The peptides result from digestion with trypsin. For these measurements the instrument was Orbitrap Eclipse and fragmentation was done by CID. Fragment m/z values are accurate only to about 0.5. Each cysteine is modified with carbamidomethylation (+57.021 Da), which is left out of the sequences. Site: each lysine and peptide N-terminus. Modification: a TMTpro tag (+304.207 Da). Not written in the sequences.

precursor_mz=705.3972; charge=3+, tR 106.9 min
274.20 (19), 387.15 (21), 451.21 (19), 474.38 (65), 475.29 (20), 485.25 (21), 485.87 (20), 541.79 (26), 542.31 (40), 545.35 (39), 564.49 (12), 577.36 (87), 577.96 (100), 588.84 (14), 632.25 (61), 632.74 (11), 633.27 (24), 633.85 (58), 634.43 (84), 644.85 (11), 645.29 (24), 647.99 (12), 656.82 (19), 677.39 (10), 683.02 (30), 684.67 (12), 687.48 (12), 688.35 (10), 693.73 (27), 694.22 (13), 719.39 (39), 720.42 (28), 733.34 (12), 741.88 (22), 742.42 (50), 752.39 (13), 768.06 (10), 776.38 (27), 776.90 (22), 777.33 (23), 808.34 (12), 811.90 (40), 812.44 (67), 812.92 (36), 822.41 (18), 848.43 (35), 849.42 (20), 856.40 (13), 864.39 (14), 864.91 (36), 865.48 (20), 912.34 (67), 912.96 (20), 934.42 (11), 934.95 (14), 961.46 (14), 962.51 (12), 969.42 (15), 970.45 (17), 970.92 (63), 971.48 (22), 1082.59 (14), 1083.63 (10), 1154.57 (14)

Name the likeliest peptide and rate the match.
{"EFLQFLALESSASIVR": "confident, 99%"}

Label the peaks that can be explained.
m/z 274.20: y2
m/z 387.15: y3
m/z 474.38: y4
m/z 475.29: y4 13C
m/z 545.35: y5
m/z 564.49: y11-H2O 2+
m/z 632.25: y6
m/z 633.85: b8 2+
m/z 719.39: y7
m/z 741.88: b10 2+
m/z 776.38: b11-H2O 2+
m/z 811.90: b12-H2O 2+
m/z 822.41: b4
m/z 848.43: y8
m/z 849.42: y8 13C
m/z 864.91: b13 2+
m/z 961.46: y9
m/z 970.92: b15 2+
m/z 1082.59: b6
m/z 1083.63: b6 13C

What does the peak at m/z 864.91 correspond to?
mz=864.91; ion=b13 2+; description=the first 13 residues (EFLQFLALESSAS), charge 2+